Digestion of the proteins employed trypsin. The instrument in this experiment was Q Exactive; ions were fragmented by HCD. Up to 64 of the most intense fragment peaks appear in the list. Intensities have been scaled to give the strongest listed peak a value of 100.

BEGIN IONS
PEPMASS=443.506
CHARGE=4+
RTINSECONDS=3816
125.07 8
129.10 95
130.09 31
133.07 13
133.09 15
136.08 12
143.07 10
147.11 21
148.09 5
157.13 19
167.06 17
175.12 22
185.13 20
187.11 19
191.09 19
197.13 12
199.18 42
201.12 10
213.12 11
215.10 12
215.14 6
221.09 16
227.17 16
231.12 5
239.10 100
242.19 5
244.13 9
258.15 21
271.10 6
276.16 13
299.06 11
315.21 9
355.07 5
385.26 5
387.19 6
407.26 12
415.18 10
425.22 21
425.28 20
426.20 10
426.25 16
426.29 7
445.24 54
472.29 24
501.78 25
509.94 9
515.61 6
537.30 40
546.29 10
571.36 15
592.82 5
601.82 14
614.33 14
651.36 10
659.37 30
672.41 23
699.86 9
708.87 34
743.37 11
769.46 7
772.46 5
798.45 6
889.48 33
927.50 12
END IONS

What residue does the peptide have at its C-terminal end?
The residue is lysine (K).

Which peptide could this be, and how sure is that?
LLKDVEALSQRLEEK (99%)

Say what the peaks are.
| m/z | ion |
|---|---|
| 129.10 | y1-H2O |
| 445.24 | y7++ |
| 199.18 | a2 |
| 537.30 | y9++ |
| 708.87 | y12++ |
| 889.48 | y7 |
| 130.09 | y1-NH3 |
| 501.78 | y8++ |
| 147.11 | y1 |
| 258.15 | y2-H2O |
| 227.17 | b2 |
| 601.82 | y10++ |
| 276.16 | y2 |
| 415.18 | internal DVEA |
| 651.36 | y11++ |
| 699.86 | y12-H2O++ |
| 515.61 | y13+++ |
| 387.19 | y3-H2O |
| 592.82 | y10-H2O++ |

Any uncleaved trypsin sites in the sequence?
The enzyme failed to cut after K3 and R11, giving a count of 2.

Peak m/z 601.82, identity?
m/z 601.82 is assigned as y10++, that is, the last 10 residues (EALSQRLEEK), charge 2+.

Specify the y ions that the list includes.
y1, y2, y7, y8, y9, y10, y11, y12 and y13.